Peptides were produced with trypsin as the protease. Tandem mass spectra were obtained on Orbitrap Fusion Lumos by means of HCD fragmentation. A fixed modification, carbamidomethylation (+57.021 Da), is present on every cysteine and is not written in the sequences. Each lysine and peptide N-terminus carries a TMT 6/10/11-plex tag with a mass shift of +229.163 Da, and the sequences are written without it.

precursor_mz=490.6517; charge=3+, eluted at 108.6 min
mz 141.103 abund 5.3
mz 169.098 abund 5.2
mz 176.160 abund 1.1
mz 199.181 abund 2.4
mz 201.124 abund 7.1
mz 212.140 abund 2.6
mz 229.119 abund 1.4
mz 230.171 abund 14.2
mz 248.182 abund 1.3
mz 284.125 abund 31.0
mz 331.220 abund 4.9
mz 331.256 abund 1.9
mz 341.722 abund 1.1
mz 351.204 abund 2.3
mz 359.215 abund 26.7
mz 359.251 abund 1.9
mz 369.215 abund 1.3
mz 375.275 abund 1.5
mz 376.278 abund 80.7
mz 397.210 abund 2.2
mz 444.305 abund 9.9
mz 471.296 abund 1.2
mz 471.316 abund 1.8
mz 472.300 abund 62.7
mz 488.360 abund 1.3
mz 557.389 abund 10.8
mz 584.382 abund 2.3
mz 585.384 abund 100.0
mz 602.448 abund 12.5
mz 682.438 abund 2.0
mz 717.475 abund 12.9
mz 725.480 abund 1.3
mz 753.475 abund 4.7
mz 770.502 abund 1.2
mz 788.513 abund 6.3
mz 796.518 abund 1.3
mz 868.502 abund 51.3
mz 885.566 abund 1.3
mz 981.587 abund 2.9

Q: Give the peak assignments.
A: {"376.278": "y1", "602.448": "y3", "717.475": "y4", "788.513": "y5", "885.566": "y6", "359.215": "b1", "472.300": "b2", "585.384": "b3", "682.438": "b4", "753.475": "b5", "868.502": "b6", "981.587": "b7", "359.251": "y1-NH3", "770.502": "y5-H2O", "331.220": "a1", "444.305": "a2", "557.389": "a3", "725.480": "a5", "141.103": "internal PA-CO", "169.098": "internal PA", "201.124": "internal DL-CO", "229.119": "internal DL", "284.125": "internal PAD", "397.210": "internal LPAD", "230.171": "tag ion"}

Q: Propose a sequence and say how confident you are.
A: ELLPADLLK
Match probability: 99%